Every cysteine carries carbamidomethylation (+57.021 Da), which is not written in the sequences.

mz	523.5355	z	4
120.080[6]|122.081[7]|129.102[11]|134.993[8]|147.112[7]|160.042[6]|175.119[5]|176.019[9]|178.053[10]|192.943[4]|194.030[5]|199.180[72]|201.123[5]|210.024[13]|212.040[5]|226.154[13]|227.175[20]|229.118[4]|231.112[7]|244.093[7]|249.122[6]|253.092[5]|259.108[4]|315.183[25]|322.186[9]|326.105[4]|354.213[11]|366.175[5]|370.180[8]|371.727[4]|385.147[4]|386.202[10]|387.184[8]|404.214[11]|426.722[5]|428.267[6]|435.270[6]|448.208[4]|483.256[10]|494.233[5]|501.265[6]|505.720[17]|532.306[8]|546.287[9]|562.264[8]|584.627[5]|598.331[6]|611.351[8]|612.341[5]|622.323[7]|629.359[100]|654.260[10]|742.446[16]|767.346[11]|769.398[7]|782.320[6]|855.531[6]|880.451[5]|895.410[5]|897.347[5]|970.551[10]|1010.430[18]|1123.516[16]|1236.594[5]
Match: LLLDHQCLQDLLPKQEK
Reliability: firm, 99%
Next best: nothing close
PTMs: only the fixed ones
Formula: C92H155N25O28S
Explained intensity: 62%
Cleavages seen: 10 of 16
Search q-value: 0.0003
Measured neutral mass: 2090.113 Da
What each peak is: y1-H2O at 129.102, y1 at 147.112, a2 at 199.180, internal LD-CO at 201.123, internal PK at 226.154, b2 at 227.175, internal LD at 229.118, internal QD at 244.093, internal DH at 253.092, y5++ at 315.183, internal PKQ at 354.213, internal LDH at 366.175, y6++ at 371.727, y3-H2O at 386.202, y3-NH3 at 387.184, y3 at 404.214, y7++ at 428.267, internal PKQE at 483.256, internal LDHQ at 494.233, y4 at 532.306, y13+++ at 546.287, y14+++ at 584.627, y5-H2O at 611.351, y5-NH3 at 612.341, y15+++ at 622.323, y5 at 629.359, y6 at 742.446, y7 at 855.531, y8 at 970.551, b10 at 1236.594

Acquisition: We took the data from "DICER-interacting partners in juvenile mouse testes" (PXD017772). The sample is from Mus musculus. Recorded for this sample: material: testis lysate; time: 17-18 days postpartum; treatment: anti-DICER immunoprecipitation; extract: immunoprecipitate, on-bead trypsin digest. The protease used was trypsin. These are HCD spectra acquired on Q Exactive HF-X.